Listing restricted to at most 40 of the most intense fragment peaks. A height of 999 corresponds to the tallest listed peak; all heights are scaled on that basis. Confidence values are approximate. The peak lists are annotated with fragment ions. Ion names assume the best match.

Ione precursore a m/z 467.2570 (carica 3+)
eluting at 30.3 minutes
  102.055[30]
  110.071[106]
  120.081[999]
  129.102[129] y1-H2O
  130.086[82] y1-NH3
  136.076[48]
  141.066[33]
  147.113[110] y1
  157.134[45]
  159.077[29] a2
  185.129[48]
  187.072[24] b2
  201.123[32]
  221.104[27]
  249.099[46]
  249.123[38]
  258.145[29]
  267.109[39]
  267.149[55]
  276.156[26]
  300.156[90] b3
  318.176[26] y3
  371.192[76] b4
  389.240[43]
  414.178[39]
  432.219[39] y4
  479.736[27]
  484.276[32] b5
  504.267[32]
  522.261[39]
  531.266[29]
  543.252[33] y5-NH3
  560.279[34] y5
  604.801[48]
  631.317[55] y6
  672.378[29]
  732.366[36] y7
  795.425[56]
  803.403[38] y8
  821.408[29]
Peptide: ADIAIIATAQNGNK
Confidence: confident
Close rivals: n/a
Error: +1.8 ppm
Cleavages seen: 11 of 13

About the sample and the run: The enzyme used for digestion was trypsin. Fragmentation | HCD.